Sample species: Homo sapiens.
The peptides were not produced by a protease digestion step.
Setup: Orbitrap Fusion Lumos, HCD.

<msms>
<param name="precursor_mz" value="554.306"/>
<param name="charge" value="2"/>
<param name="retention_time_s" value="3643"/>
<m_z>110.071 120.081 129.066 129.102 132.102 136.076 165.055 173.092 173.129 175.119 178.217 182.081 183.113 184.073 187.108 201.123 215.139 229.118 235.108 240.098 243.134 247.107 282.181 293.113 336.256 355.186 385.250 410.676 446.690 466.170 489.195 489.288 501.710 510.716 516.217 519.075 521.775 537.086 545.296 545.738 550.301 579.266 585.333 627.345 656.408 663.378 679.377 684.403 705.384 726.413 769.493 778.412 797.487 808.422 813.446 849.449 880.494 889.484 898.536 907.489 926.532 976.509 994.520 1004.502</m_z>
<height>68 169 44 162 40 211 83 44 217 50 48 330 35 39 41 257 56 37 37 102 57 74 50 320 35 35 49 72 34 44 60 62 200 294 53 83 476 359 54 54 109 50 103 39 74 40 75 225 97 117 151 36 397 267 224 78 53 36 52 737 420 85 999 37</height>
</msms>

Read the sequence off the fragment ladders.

A neutral mass of 1106.597 Da follows from the precursor at m/z 554.306 with charge 2+.

Start at 19.018 (water plus a proton) and follow the y series from the C-terminus:
y1 182.081: +163.063 = Y
y? 679.377: +497.296 = residues left unassigned
y? 808.422: +129.045 = E
y? 907.489: +99.067 = V
y? 994.520: +87.031 = S
How far from the last y ion to MH+? 113.08 = L/I

b ions, from the N-terminus, starting at a proton (1.007):
b2 201.123: +200.116 = a gap, perhaps L/I + S, or T + V
b? 585.333: +384.210 = residues left unassigned
b? 684.403: +99.070 = V
b? 797.487: +113.084 = L/I
b? 926.532: +129.045 = E
Last b ion to whole peptide (MH+, less water): 163.06 = Y

b 585.333 plus y 679.377 differs from the neutral mass plus two protons by 156.10 = R

Matched to ISVERVIEY, 1106.597 Da calc. Caveat: nothing in these steps tells L from I.

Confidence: almost certain, 99%
Ion assignments:
imm. Y: 136.076
a2: 173.129
y1: 182.081
b2-H2O: 183.113
int(SV): 187.108
b2: 201.123
int(IE-CO): 215.139
int(VE): 229.118
int(IE): 243.134
b3-H2O: 282.181
y2-H2O: 293.113
precursor-H2O^2+: 545.296
b5: 585.333
a6: 656.408
y5: 679.377
b6: 684.403
a7: 769.493
b7: 797.487
y6: 808.422
y7-H2O: 889.484
a8: 898.536
y7: 907.489
b8: 926.532
y8-H2O: 976.509
y8: 994.520